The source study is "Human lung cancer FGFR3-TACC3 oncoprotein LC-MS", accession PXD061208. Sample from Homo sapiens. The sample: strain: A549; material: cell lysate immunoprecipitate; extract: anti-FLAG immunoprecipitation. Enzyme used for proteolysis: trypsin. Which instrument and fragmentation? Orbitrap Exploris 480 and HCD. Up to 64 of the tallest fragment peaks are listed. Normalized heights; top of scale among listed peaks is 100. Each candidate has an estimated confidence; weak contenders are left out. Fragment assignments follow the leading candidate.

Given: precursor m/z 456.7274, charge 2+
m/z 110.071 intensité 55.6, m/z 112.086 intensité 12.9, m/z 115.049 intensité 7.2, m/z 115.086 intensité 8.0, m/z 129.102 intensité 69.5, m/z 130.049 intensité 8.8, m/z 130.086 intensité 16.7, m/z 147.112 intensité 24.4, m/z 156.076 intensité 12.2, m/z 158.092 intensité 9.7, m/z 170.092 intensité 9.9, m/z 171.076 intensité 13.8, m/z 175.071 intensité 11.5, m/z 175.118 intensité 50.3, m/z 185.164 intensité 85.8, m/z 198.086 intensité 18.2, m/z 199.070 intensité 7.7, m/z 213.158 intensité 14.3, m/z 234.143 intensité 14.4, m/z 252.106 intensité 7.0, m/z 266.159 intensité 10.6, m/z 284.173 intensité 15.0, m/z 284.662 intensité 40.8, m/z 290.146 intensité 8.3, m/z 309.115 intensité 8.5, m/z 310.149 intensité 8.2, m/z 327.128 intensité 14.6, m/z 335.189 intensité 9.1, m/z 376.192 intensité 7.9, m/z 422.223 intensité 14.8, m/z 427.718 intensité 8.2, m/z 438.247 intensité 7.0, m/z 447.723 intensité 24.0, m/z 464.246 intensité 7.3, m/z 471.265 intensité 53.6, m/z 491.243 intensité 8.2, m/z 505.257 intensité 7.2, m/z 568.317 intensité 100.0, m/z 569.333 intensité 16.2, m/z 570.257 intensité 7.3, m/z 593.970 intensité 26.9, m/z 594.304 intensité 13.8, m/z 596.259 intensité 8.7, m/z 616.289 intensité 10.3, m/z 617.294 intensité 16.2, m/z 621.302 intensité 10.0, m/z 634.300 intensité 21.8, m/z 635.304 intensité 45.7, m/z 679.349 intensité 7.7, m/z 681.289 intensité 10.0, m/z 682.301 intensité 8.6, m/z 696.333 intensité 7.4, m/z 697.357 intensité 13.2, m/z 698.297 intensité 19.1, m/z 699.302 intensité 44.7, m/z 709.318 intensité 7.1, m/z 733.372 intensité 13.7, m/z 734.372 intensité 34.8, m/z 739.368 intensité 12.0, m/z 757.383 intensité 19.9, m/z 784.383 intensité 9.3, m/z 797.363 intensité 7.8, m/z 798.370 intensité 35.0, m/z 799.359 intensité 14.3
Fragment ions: imm(R-NH3) (112.086), y1-NH3 (158.092), y1 (175.118), b2-H2O (198.086), b2-NH3 (199.070), y5++ (284.662), b3-H2O (327.128), parent-H2O++ (447.723), y4 (471.265), y5 (568.317), y6-H2O (679.349), y6 (697.357), y7 (784.383)
Peptide: QSEPPAQR
Certainty: confident, 99%
Modified residues: none; Molecular formula: C37H61N13O14; Precursor error: -6.4 ppm; Backbone bonds with an ion: 5 of 7; Protein match: BAG family molecular chaperone regulator 1 (BAG1, Q99933); Location: 32-39; Observed mass: 911.440 Da